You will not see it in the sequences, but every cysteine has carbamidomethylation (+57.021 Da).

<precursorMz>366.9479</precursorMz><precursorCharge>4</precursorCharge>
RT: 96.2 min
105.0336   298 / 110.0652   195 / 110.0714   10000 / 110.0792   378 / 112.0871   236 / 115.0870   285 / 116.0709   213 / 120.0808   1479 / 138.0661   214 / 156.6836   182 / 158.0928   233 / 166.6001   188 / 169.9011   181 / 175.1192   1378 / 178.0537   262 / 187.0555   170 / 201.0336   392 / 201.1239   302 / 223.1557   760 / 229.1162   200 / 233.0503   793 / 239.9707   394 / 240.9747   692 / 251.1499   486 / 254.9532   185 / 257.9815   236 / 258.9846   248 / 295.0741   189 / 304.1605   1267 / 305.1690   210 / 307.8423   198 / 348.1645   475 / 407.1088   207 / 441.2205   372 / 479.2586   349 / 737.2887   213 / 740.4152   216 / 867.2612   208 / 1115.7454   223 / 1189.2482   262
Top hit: HLDLLREFHER - confident
PTMs: none; Precursor mass error: -0.6 ppm; Backbone bonds with an ion: 5 of 10; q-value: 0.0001
Ion assignments: 110.0714 is Imm-H, 112.0871 is Imm-R-NH3, 120.0808 is Imm-F, 158.0928 is y1-NH3, 175.1192 is y1, 201.1239 is internal-LD-CO, 223.1557 is a2, 229.1162 is internal-LD, 251.1499 is b2, 304.1605 is y2, 348.1645 is b3-H2O, 441.2205 is y3, 479.2586 is b4

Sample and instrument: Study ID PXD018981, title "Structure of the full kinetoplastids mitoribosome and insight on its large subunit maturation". The study covers Leishmania tarentolae and Trypanosoma cruzi cruzi. The digestion used trypsin. Tandem mass spectra were obtained on Q Exactive by means of HCD fragmentation.